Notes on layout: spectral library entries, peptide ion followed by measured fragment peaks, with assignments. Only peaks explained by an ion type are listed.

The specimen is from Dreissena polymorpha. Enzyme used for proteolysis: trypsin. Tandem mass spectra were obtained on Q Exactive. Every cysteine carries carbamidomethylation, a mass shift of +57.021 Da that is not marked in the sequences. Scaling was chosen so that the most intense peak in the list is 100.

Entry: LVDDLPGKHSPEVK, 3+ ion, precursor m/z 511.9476
110.072[25.3] "imm. H"
129.102[90.7] "y1-H2O"
130.086[30.1] "y1-NH3"
147.113[42.8] "y1"
185.165[100.0] "a2"
213.160[19.0] "b2"
231.060[11.9] "int DD"
246.181[34.4] "y2"
283.177[26.4] "int PGK"
330.130[24.2] "int VDD"
472.277[24.6] "y4"
480.765[10.7] "y9-H2O^2+"
489.772[68.8] "y9^2+"
546.314[15.7] "y10^2+"
559.307[15.7] "y5"
661.339[20.5] "y12^2+"
678.351[8.8] "y6-H2O"
696.367[20.6] "y6"
881.482[11.9] "y8"
978.535[48.3] "y9"
Confidence: confident, 99%